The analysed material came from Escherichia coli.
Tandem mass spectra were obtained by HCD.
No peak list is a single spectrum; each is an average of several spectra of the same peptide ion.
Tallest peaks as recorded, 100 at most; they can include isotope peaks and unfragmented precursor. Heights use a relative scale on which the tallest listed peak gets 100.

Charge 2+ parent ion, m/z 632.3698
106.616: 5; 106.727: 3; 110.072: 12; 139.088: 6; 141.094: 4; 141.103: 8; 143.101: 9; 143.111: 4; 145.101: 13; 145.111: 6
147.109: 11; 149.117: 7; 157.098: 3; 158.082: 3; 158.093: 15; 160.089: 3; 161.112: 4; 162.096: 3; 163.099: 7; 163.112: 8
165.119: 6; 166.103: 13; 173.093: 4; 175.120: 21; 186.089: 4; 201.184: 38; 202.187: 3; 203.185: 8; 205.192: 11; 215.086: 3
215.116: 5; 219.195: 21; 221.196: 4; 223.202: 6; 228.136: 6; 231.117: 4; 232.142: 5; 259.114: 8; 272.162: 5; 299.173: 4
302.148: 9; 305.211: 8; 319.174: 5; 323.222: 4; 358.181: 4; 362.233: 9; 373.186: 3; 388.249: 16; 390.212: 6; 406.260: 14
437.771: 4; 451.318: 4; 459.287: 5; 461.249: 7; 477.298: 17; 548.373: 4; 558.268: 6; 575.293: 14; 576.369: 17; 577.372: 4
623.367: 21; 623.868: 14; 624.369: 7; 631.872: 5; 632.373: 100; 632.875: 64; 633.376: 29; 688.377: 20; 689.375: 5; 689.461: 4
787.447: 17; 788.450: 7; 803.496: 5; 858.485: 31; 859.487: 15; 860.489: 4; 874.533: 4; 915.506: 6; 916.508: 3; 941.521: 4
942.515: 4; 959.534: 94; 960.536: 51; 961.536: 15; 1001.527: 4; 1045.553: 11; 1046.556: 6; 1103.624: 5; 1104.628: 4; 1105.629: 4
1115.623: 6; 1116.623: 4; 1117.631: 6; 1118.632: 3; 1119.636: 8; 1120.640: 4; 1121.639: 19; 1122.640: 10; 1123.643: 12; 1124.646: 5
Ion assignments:
175.120: y1 +R
232.142: y2 +G
319.174: y3 +S
390.212: y4 +A
461.249: y5 +A
575.293: y6 +N
688.377: y7 +I
787.447: y8 +V
858.485: y9 +A
406.260: b1 +[iTRAQ8plex]-T
477.298: b2 +A
576.369: b3 +V
803.496: b5 +IN
874.533: b6 +A
158.093: y1-NH3
215.116: y2-NH3
302.148: y3-NH3
373.186: y4-NH3
558.268: y6-NH3
459.287: b2-H2O
548.373: a3
623.367: p-H2O 2+
632.373: p 2+
299.173: internal INA
305.211: intact tag
577.372: b3 iso1
623.868: p-H2O 2+ iso1
624.369: p-H2O 2+ iso2
632.875: p 2+ iso1
633.376: p 2+ iso2
689.375: y7 iso1
788.450: y8 iso1
859.487: y9 iso1
860.489: y9 iso2
Top hit: [iTRAQ8plex]-TAVINAASGR
Confidence in the match: firm, 99%
Modifications: an iTRAQ 8-plex tag on the N-terminus | Elemental formula: C46[13C]7H94N17[15N]O17 | Calculated mass: 1262.7250 Da | Bonds covered: 9 of 9 | Protein: Maltose/maltodextrin-binding periplasmic protein (malE, P0AEX9) | Protein positions: 371-380 | Organism: Escherichia coli